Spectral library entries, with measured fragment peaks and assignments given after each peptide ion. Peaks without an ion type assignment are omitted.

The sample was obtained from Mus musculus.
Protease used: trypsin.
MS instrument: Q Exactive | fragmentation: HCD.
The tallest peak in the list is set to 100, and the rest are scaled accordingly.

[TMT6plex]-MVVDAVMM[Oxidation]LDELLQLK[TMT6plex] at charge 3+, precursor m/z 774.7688
101.071 9 immonium Q
102.055 13 immonium E
104.053 26 immonium M
230.170 85 tag ion
376.275 100 y1
460.280 11 b2
489.359 45 y2
600.390 10 y3-NH3
617.417 31 y3
674.371 25 b4
730.501 21 y4
745.409 46 b5
844.478 67 b6
975.519 27 b7
1122.552 10 b8
Conf.: 99%

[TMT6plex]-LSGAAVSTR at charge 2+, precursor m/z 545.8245
112.087 10 immonium R-NH3
158.092 28 y1-NH3
175.119 86 y1
230.170 100 tag ion
242.149 11 internal AAV
259.139 11 y2-NH3
276.166 7 y2
287.134 11 internal SGAA
315.259 18 a1
343.253 23 b1
346.171 9 y3-NH3
363.198 7 y3
430.285 6 b2
487.307 7 b3
530.349 6 a4
536.817 10 parent-H2O++
558.344 31 b4
601.385 6 a5
629.380 64 b5
661.363 8 y7
728.449 24 b6
748.392 35 y8
815.483 11 b7
Conf.: 99%

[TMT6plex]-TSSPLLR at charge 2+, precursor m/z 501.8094
112.087 9 immonium R-NH3
157.108 3 y1-H2O
158.092 20 y1-NH3
175.118 100 y1
183.149 6 internal PL-CO
211.143 9 internal PL
230.170 34 tag ion
271.176 14 y2-NH3
288.203 4 y2
303.222 5 a1
324.227 5 internal PLL
331.217 10 b1
418.249 9 b2
477.286 6 a3
481.312 12 y4-NH3
487.270 17 b3-H2O
492.804 6 parent-H2O++
498.338 7 y4
505.280 60 b3
584.322 4 b4-H2O
585.370 6 y5
602.333 3 b4
672.402 12 y6
687.422 25 a5
715.416 52 b5
828.495 6 b6
Conf.: 99%

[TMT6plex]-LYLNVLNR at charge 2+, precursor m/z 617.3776
112.087 12 immonium R-NH3
136.075 16 immonium Y
158.092 12 y1-NH3
175.119 65 y1
186.124 5 internal NV-CO
214.118 6 internal NV
228.134 11 internal LN
230.170 100 tag ion
272.135 22 y2-NH3
277.154 6 internal YL
289.161 10 y2
315.259 27 a1
327.202 9 internal LNV
343.253 39 b1
385.218 7 y3-NH3
391.195 11 internal YLN
402.245 6 y3
478.322 6 a2
501.314 6 y4
506.316 35 b2
598.330 7 y5-NH3
608.865 11 parent-NH3++
615.355 9 y5
619.400 25 b3
705.448 8 a4
728.440 12 y6
733.443 80 b4
804.516 10 a5
832.511 34 b5
891.502 35 y7
945.595 8 b6
Conf.: 99%

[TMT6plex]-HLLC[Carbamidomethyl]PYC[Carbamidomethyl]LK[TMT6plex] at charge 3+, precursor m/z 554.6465
110.071 38 immonium H
133.043 43 immonium C(cam)
136.075 16 immonium Y
230.170 100 tag ion
240.660 4 b2++
339.233 7 a1
367.228 55 b1
376.275 57 y1
377.217 8 b4++
421.153 7 internal C[Carbamidomethyl]PY
452.317 6 a2
480.312 55 b2
489.359 32 y2
593.396 36 b3
649.389 39 y3
725.431 7 a4
753.427 14 b4
812.451 13 y4
909.504 9 y5
Conf.: 99%

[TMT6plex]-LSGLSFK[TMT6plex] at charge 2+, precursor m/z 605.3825
120.081 2 immonium F
230.170 100 tag ion
315.259 24 a1
343.253 25 b1
376.275 24 y1
402.290 4 a2
430.285 12 b2
487.306 16 b3
523.343 15 y2
572.395 10 a4
596.377 3 parent-H2O++
600.390 16 b4
610.374 22 y3
659.423 4 a5
669.410 3 b5-H2O
687.421 15 b5
723.458 5 y4
780.479 12 y5
806.496 4 a6
816.480 3 b6-H2O
834.490 5 b6
849.500 2 y6-H2O
867.511 31 y6
Conf.: 99%